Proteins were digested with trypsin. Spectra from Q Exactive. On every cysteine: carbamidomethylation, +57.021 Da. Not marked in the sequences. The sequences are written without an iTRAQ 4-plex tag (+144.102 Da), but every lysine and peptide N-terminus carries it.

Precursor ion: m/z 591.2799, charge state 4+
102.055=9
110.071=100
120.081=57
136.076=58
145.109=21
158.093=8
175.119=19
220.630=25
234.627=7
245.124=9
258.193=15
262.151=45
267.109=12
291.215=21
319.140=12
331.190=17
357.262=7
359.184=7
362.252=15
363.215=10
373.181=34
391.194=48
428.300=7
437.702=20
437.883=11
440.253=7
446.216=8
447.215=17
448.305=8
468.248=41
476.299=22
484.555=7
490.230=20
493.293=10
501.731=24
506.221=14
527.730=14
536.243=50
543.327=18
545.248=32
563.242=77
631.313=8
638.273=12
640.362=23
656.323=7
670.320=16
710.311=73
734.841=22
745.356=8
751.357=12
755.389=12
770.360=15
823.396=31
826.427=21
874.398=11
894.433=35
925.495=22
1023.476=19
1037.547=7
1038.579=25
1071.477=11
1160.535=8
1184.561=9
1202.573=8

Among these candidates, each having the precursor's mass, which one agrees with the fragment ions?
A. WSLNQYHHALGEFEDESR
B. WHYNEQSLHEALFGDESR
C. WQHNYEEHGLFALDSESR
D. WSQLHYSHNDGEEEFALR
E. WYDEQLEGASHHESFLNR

WHYNEQSLHEALFGDESR, option B.

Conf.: 99%
Fragment annotation: 110.071 immonium H, 563.242 y5, 710.311 y6, 136.076 immonium Y, 120.081 immonium F, 536.243 b7-H2O²⁺, 391.194 y3, 262.151 y2, 468.248 b2, 894.433 y8, 373.181 b4²⁺, 545.248 b7²⁺, 823.396 y7, 501.731 b6²⁺, 734.841 b10²⁺, 145.109 whole tag, 437.702 b5²⁺, 490.230 b10³⁺, 1023.476 y9, 175.119 y1, 447.215 b9³⁺, 331.190 b1, 670.320 b9²⁺, 770.360 b11²⁺, 506.221 y4, 267.109 int HE, 874.398 b5, 1071.477 b7-H2O, 245.124 y2-NH3, 1184.561 b8-H2O, 102.055 immonium E, 631.313 b3, 745.356 b4, 158.093 y1-NH3, 1160.535 y10, 1202.573 b8, 234.627 b2²⁺, 440.253 a2